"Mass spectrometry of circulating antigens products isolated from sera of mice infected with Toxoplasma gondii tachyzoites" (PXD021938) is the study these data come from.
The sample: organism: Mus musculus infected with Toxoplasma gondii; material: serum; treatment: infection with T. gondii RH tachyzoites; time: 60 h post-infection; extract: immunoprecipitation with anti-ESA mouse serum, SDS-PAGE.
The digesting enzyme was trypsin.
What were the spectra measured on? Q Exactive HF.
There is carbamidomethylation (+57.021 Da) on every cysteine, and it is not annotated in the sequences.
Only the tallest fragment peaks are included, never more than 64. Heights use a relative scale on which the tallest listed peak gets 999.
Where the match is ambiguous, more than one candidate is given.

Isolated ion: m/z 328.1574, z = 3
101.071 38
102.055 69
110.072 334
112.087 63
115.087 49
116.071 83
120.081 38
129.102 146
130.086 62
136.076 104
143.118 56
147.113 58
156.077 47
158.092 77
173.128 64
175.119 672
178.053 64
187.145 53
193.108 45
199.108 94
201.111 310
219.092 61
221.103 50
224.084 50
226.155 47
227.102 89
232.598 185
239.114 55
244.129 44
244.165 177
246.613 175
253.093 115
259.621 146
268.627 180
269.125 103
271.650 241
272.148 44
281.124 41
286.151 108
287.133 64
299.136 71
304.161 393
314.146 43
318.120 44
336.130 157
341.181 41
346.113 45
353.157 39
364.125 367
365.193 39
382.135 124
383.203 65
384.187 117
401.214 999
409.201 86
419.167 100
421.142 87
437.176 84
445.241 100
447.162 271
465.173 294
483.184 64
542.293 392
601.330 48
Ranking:
  EDHTVPER	confident
Mass error: -1.2 ppm; Explained intensity: 53%; Bond coverage: 5 of 7
Fragment matches:
101.071 38 ?
102.055 69 a1
110.072 334 imm(H)
112.087 63 imm(R-NH3)
115.087 49 ?
116.071 83 ?
120.081 38 ?
129.102 146 ?
130.086 62 ?
136.076 104 ?
143.118 56 ?
147.113 58 ?
156.077 47 ?
158.092 77 y1-NH3
173.128 64 ?
175.119 672 y1
178.053 64 ?
187.145 53 ?
193.108 45 ?
199.108 94 PE-CO internal
201.111 310 y3²⁺
219.092 61 ?
221.103 50 HT-H2O internal
224.084 50 ?
226.155 47 ?
227.102 89 PE internal
232.598 185 ?
239.114 55 HT internal
244.129 44 ?
244.165 177 ?
246.613 175 ?
253.093 115 DH internal
259.621 146 ?
268.627 180 ?
269.125 103 ?
271.650 241 ?
272.148 44 ?
281.124 41 ?
286.151 108 y2-H2O
287.133 64 y2-NH3
299.136 71 ?
304.161 393 y2
314.146 43 ?
318.120 44 ?
336.130 157 ?
341.181 41 ?
346.113 45 ?
353.157 39 ?
364.125 367 b3-H2O
365.193 39 ?
382.135 124 b3
383.203 65 y3-H2O
384.187 117 y3-NH3
401.214 999 y3
409.201 86 ?
419.167 100 ?
421.142 87 ?
437.176 84 ?
445.241 100 ?
447.162 271 ?
465.173 294 b4-H2O
483.184 64 b4
542.293 392 ?
601.330 48 y5